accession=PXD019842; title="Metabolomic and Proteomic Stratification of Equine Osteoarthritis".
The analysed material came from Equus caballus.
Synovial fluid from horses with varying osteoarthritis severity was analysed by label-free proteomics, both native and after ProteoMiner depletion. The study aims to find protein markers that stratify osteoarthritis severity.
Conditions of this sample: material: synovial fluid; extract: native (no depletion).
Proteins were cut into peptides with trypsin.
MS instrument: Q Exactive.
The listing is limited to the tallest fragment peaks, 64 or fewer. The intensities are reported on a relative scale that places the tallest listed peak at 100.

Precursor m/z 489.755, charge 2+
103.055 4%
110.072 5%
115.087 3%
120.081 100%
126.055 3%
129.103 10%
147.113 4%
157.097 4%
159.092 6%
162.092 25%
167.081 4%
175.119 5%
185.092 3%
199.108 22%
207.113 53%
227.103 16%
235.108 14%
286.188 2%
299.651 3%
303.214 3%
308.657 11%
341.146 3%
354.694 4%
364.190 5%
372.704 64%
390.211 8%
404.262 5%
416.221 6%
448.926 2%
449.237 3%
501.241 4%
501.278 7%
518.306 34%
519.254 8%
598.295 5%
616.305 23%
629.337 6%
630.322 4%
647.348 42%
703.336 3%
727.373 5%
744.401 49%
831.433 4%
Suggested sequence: FSPENTRK [0.99]
Mods: none | Molecular formula: C42H67N13O14 | Calculated mass: 977.4930 Da | Backbone bonds with an ion: 7 of 7 | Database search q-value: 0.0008 | Precursor neutral mass: 977.495 Da | Residues whose order the peaks leave open: none
Peak labels: 120.08 (immonium F) | 129.10 (y1-H2O) | 147.11 (y1) | 157.10 (int SP-CO) | 167.08 (int SP-H2O) | 185.09 (int SP) | 199.11 (int PE-CO) | 207.11 (a2) | 227.10 (int PE) | 235.11 (b2) | 286.19 (y2-NH3) | 303.21 (y2) | 341.15 (int PEN) | 364.19 (y6-NH3^2+) | 372.70 (y6^2+) | 404.26 (y3) | 416.22 (y7^2+) | 501.24 (int ENTR) | 501.28 (y4-NH3) | 518.31 (y4) | 598.30 (int PENTR) | 629.34 (y5-H2O) | 630.32 (y5-NH3) | 647.35 (y5) | 727.37 (y6-NH3) | 744.40 (y6) | 831.43 (y7)